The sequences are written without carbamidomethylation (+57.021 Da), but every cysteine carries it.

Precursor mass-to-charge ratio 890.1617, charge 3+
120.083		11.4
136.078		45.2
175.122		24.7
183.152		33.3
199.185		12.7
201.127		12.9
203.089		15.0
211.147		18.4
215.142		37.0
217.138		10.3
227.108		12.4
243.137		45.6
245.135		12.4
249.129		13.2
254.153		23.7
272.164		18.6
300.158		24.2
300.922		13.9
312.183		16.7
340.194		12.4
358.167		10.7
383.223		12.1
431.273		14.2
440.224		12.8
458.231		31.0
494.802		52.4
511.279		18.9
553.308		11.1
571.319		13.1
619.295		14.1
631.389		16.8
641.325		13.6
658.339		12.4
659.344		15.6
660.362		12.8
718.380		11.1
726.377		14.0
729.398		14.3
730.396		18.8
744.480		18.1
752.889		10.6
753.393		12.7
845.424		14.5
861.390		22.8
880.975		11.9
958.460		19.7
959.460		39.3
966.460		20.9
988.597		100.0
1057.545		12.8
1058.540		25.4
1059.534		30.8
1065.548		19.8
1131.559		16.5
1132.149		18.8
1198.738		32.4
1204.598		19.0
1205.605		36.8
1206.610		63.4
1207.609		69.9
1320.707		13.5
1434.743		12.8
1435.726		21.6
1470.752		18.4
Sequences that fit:
#1 ELYPAGYHVTPELPLPFLSIGVQK - 0.90
PTMs: none
Calculated mass: 2667.4312 Da
Intensity explained: 31%
Backbone bonds with an ion: 8 of 23
Stretches of unproven order: E1-L2, P4-T10, P11-L13, P14-L15, P16-F17, S19-I20, G21-K24
Matched peaks:
m/z 431.273: y4
m/z 631.389: y6
m/z 744.480: y7
m/z 988.597: y9
m/z 494.802: y9²⁺
m/z 1198.738: y11
m/z 1132.149: y21²⁺
m/z 243.137: b2
m/z 1131.559: b10
m/z 1470.752: b13
m/z 215.142: a2
m/z 340.194: internal PEL
m/z 120.083: Imm-F
m/z 136.078: Imm-Y

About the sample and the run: Conditions of this sample: material: bacterial cells; medium: meat simulation medium; time: exponential growth phase. Protein digestion was performed with trypsin. Instrument and fragmentation method: Q Exactive HF-X, HCD.